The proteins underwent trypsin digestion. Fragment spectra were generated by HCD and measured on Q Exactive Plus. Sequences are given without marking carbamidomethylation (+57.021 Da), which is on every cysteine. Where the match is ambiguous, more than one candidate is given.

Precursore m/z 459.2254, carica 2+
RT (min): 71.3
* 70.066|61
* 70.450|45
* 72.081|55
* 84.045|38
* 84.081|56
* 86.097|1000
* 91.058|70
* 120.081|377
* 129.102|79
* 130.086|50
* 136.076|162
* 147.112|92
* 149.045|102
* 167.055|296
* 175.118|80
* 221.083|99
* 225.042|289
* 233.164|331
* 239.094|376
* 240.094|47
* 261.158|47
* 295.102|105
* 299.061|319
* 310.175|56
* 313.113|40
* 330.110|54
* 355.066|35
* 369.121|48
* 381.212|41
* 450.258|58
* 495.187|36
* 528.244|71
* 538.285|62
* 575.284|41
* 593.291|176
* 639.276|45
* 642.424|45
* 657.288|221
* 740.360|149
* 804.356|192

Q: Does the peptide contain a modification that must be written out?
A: Yes. Modification(s): oxidation on M4.

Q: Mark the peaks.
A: y1+ +K 147.112, y2+ +Y 310.175, y3+ +A 381.212, y4+ +M(+15.99) 528.244, y5+ +E 657.288, y6+ +F 804.356, b2+ +LF 261.158, y1-H2O+ 129.102, y1-NH3+ 130.086, y5-CH4SO+ 593.291, y5-H2O+ 639.276, y6-CH4SO+ 740.360, a2+ 233.164, internal FEM(+15.99)A 495.187, E-H2O immonium 84.045, K-NH3 immonium 84.081, L/I immonium 86.097, F immonium 120.081, Y immonium 136.076

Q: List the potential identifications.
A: LFEM(+15.99)AYK
Chance of being right: 0.99

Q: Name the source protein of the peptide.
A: Stress-70 protein, mitochondrial (HSPA9, P38646), residues 647 to 653.